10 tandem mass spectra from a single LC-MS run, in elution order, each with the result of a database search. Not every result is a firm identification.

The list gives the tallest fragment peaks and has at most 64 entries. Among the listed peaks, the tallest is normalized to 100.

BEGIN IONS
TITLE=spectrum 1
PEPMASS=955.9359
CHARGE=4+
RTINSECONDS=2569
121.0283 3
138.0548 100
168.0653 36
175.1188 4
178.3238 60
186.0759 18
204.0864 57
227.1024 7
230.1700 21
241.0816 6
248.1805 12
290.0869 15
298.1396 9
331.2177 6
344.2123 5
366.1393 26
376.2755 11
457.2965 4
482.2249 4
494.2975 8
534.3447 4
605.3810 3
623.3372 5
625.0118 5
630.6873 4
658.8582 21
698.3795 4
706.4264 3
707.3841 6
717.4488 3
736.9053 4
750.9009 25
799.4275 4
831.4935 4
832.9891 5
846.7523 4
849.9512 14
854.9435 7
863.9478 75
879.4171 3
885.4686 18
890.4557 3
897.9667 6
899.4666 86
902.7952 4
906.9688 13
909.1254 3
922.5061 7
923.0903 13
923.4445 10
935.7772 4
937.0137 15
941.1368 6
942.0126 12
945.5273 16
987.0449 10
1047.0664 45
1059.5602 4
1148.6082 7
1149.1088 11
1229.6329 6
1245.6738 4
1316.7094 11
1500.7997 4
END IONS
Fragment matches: HexNAc fragment oxonium (138.0548), HexNAc-2H2O oxonium (168.0653), HexNAc-H2O oxonium (186.0759), HexNAc oxonium (204.0864), tag ion (230.1700), b(1) (344.2123), HexHexNAc oxonium (366.1393), y(1) (376.2755), b(2) (457.2965), y(3) (534.3447), y(4) (605.3810), Y0^3 (630.6873), Y1^3 (698.3795), y(5) (706.4264), b(4) (717.4488), b(5) (831.4935), y(7) (922.5061), Y0^2 (945.5273), Y1^2 (1047.0664), y(8) (1059.5602), Y2^2 (1148.6082), Y2^2 isotope (1149.1088), Y3^2 (1229.6329)
Call: (tmt)-NLFLNHSETASAK(tmt) with an N-glycan of about 1931 Da, composition not settled, probability 90%

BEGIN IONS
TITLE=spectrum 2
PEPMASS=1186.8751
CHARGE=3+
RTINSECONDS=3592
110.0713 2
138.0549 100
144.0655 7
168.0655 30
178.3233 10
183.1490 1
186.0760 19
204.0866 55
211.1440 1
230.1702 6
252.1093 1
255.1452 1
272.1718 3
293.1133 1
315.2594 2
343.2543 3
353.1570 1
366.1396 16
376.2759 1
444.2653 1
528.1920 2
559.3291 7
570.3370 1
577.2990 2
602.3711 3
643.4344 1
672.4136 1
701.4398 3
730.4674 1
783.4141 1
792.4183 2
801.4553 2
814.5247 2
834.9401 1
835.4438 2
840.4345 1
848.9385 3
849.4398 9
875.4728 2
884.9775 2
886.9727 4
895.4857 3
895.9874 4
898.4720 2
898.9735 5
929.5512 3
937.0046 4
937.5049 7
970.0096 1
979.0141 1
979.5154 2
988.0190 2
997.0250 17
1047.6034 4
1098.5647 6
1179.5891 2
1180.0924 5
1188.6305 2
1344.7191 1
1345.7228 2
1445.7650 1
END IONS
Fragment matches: HexNAc fragment oxonium (138.0549), HexNAc fragment oxonium (144.0655), HexNAc-2H2O oxonium (168.0655), internal IP-CO (183.1490), HexNAc-H2O oxonium (186.0760), HexNAc oxonium (204.0866), internal IP (211.1440), tag ion (230.1702), y(2)-NH3 (255.1452), y(2) (272.1718), a(1) (315.2594), b(1) (343.2543), HexHexNAc oxonium (366.1396), Hex2HexNAc oxonium (528.1920), b(3) (559.3291), y(5) (570.3370), b(4) (672.4136), b(5) (801.4553), y(8) (875.4728), Y0^2 (895.4857), Y0^2 isotope (895.9874), b(6)-NH3 (898.4720), Y1^2 (997.0250), Y2^2 (1098.5647), Y3^2 (1179.5891), Y3^2 isotope (1180.0924)
Call: (tmt)-ITDIENGTFANIPR, glycosylated (about 1769 Da of glycan, composition uncertain), probability 90%

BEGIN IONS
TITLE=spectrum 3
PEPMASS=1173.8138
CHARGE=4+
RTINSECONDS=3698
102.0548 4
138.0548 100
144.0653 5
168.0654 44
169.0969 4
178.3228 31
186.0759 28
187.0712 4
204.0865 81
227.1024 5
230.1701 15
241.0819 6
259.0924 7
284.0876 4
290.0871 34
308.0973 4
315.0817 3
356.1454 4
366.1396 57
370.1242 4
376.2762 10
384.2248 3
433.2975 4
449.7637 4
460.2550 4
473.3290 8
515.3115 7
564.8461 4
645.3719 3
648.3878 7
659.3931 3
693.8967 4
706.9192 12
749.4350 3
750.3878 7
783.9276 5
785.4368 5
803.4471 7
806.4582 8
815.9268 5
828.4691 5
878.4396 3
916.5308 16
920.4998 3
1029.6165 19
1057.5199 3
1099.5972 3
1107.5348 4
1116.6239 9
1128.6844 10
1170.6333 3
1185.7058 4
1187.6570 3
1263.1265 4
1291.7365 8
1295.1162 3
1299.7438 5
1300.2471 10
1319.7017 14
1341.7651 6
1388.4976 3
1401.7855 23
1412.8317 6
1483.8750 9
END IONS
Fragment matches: HexNAc fragment oxonium (138.0548), HexNAc fragment oxonium (144.0653), HexNAc-2H2O oxonium (168.0654), internal AP (169.0969), HexNAc-H2O oxonium (186.0759), HexNAc oxonium (204.0865), tag ion (230.1701), NeuGc-H2O oxonium (290.0871), NeuGc oxonium (308.0973), HexHexNAc oxonium (366.1396), y(1) (376.2762), internal IVGN (384.2248), y(2) (433.2975), y(4) (648.3878), b(4) (659.3931), y(5) (749.4350), b(6)-H2O (785.4368), b(6) (803.4471), y(6) (806.4582), b(7) (916.5308), y(7) (920.4998), b(8) (1029.6165), y(9)-NH3 (1099.5972), y(9) (1116.6239), b(9) (1128.6844), y(10)-NH3 (1170.6333), b(10) (1185.7058), y(10) (1187.6570), b(11) (1299.7438), Y0^2 (1300.2471), Y1^2 (1401.7855), b(12) (1412.8317), b(13) (1483.8750)
Call: (tmt)-SLTQGSLIVGNLAPVN(HexNAc4Hex6NeuGc1)GTSQGK(tmt) at M+1, probability 90%
Organism: Mus musculus

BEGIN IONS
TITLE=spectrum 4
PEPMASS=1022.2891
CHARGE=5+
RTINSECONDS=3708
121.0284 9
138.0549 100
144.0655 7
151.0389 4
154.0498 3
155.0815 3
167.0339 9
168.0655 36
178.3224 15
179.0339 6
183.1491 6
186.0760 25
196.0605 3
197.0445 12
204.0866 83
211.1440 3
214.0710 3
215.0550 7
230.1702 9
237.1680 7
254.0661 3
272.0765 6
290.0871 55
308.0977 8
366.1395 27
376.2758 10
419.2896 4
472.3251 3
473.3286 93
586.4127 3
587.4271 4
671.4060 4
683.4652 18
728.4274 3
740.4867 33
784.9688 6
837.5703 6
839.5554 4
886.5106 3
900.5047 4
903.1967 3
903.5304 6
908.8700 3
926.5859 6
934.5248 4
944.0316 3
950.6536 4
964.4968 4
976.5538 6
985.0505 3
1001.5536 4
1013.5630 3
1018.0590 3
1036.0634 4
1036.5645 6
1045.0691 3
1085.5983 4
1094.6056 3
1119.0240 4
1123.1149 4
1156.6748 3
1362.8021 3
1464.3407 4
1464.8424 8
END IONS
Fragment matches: HexNAc fragment oxonium (138.0549), HexNAc fragment oxonium (144.0655), internal GP (155.0815), HexNAc-2H2O oxonium (168.0655), internal PL-CO (183.1491), HexNAc-H2O oxonium (186.0760), HexNAc oxonium (204.0866), internal PL (211.1440), tag ion (230.1702), y(2)^2 (237.1680), NeuGc-H2O oxonium (290.0871), NeuGc oxonium (308.0977), HexHexNAc oxonium (366.1395), y(1) (376.2758), b(3)^2 (419.2896), y(2) (473.3286), y(3) (586.4127), b(1) (587.4271), b(7)^2 (671.4060), y(4) (683.4652), b(8)^2 (728.4274), y(5) (740.4867), b(9)^2 (784.9688), b(3) (837.5703), y(6) (839.5554), Y0^3 (908.8700), y(7) (926.5859), b(12)-H2O^2 (934.5248), b(4) (950.6536), y(9) (1156.6748), Y0^2 (1362.8021), Y1^2 (1464.3407), Y1^2 isotope (1464.8424)
Call: (tmt)-K(tmt)LHINYNNLTESVGPLPK(tmt) carrying about 2383 Da of N-glycan of unsettled composition, probability 90%

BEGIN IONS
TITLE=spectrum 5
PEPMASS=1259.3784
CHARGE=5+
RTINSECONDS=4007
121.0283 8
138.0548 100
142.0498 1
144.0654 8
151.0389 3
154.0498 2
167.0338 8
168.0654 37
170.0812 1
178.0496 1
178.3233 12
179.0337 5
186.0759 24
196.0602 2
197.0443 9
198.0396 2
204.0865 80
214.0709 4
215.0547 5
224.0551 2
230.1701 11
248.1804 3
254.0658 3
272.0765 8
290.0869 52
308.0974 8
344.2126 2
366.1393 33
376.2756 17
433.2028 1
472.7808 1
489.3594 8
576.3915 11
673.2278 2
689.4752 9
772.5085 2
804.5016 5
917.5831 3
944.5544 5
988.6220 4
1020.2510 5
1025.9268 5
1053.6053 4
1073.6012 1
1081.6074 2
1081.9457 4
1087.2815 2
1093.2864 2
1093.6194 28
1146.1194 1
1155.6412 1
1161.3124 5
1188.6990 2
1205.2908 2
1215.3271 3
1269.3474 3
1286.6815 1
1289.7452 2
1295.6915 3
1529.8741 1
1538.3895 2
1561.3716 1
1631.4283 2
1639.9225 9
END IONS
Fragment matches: HexNAc fragment oxonium (138.0548), HexNAc fragment oxonium (144.0654), HexNAc-2H2O oxonium (168.0654), HexNAc-H2O oxonium (186.0759), HexNAc oxonium (204.0865), tag ion (230.1701), NeuGc-H2O oxonium (290.0869), NeuGc oxonium (308.0974), b(1) (344.2126), HexHexNAc oxonium (366.1393), y(1) (376.2756), b(5)^2 (472.7808), y(2) (489.3594), y(3) (576.3915), y(4) (689.4752), b(3) (772.5085), y(5) (804.5016), y(6) (917.5831), b(5) (944.5544), y(7) (988.6220), Y0^3 (1025.9268), b(6) (1073.6012), Y1^3 (1093.6194), Y2^3 (1161.3124), y(9) (1188.6990), Y3^3 (1215.3271), Y4^3 (1269.3474), y(10) (1289.7452), Y0^2 (1538.3895), Y1^2 (1639.9225)
Call: (tmt)-NAK(tmt)GDEK(tmt)EN(HexNAc5Hex6NeuGc4)ITAEALDLSLK(tmt) at M+1, probability 90%
Organism: Mus musculus

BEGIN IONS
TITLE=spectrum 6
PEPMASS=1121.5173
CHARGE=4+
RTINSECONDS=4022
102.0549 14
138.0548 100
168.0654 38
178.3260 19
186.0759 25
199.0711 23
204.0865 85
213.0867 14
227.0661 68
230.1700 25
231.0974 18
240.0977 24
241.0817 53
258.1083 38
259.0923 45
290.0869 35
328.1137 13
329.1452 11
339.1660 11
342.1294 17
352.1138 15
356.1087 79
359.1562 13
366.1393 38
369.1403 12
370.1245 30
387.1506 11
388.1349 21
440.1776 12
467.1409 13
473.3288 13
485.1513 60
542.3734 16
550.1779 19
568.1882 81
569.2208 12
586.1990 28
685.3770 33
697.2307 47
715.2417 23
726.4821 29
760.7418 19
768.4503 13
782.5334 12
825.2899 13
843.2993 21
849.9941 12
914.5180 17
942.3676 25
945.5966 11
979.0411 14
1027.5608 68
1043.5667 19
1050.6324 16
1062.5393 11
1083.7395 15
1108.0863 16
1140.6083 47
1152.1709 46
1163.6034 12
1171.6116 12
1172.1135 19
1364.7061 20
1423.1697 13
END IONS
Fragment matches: no ion series assigned
Call: none found

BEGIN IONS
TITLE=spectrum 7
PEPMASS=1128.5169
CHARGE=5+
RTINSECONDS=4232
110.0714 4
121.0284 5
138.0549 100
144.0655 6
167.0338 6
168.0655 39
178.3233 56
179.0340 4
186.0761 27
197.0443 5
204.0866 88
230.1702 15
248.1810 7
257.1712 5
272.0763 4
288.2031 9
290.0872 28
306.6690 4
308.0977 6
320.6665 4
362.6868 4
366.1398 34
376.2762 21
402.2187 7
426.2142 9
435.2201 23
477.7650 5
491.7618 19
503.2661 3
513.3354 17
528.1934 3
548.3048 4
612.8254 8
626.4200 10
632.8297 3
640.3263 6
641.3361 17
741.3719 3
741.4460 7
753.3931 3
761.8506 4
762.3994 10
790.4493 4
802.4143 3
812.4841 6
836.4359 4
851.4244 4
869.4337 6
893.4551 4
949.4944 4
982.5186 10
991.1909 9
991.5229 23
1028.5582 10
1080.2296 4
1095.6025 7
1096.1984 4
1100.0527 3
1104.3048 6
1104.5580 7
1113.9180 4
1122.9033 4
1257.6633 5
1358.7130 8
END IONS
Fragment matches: no ion series assigned
Call: none found

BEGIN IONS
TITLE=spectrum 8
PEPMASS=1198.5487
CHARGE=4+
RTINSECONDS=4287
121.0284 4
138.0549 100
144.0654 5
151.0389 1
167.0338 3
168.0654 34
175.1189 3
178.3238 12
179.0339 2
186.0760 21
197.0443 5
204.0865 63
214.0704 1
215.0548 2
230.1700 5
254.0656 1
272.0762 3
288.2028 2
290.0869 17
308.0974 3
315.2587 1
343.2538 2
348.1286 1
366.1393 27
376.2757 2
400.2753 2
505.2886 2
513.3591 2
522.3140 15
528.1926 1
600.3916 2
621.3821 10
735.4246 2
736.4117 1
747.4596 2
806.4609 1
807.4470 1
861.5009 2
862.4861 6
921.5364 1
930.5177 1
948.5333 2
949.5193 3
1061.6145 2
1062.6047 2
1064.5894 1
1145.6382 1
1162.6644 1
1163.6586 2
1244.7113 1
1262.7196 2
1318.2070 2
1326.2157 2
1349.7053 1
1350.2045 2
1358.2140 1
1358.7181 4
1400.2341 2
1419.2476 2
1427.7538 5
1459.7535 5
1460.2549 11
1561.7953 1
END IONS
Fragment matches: no ion series assigned
Call: none found

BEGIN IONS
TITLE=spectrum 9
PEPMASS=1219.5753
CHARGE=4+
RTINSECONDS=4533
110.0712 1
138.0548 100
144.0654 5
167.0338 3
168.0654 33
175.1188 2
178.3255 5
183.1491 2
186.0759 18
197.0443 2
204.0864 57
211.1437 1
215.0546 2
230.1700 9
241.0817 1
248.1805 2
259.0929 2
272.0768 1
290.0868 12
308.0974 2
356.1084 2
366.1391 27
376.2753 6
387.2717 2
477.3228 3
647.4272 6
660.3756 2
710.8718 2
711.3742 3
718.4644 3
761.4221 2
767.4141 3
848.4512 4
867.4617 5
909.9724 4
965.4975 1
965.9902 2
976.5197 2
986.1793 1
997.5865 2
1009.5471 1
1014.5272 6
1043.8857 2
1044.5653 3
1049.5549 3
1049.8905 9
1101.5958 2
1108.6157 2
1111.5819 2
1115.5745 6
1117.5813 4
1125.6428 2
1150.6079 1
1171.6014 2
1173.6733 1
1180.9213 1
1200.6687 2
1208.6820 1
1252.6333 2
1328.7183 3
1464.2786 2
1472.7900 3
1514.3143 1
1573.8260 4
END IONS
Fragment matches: no ion series assigned
Call: not identified

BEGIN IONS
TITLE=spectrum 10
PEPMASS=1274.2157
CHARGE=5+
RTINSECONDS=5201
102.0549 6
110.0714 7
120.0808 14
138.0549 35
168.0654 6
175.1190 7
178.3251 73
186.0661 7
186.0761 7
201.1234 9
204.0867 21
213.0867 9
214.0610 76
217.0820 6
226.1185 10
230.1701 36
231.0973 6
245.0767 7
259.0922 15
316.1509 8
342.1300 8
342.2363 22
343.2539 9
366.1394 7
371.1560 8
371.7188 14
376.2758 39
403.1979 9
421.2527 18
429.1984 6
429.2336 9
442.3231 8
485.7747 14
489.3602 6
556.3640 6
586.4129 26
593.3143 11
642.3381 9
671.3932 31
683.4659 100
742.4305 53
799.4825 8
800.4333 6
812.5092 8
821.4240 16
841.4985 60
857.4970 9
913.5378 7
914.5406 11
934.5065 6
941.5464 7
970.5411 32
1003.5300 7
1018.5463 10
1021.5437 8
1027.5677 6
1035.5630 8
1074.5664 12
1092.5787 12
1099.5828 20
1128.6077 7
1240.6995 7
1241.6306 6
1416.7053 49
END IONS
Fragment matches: imm. E (102.0549), imm. H (110.0714), imm. F (120.0808), HexNAc fragment oxonium (138.0549), HexNAc-2H2O oxonium (168.0654), HexNAc-H2O oxonium (186.0761), HexNAc oxonium (204.0867), tag ion (230.1701), b(1) (343.2539), HexHexNAc oxonium (366.1394), b(4)^2 (371.7188), y(1) (376.2758), b(5)^2 (429.2336), b(2) (442.3231), b(6)^2 (485.7747), y(2) (489.3602), y(3) (586.4129), b(4) (742.4305), b(6) (970.5411), Y2^4 (1018.5463), Y4^4 (1099.5828), b(17)-NH3^2 (1240.6995)
Call: (tmt)-LVYHDLFRDPLNWSK(tmt)PGEAVPEGPLK(tmt), glycosylated (about 2702 Da of glycan, composition uncertain), probability 90%

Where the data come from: Species: Mus musculus. Recorded for this sample: strain: C57BL/6J; material: quadriceps muscle; extract: TiO2 phosphopeptide enrichment (acetyl-lysine flow-through); sex: male; mixed groups: young, aged, aged + Corylin, pooled reference. The digesting enzyme was trypsin. Mass spectrometer: Orbitrap Fusion Lumos.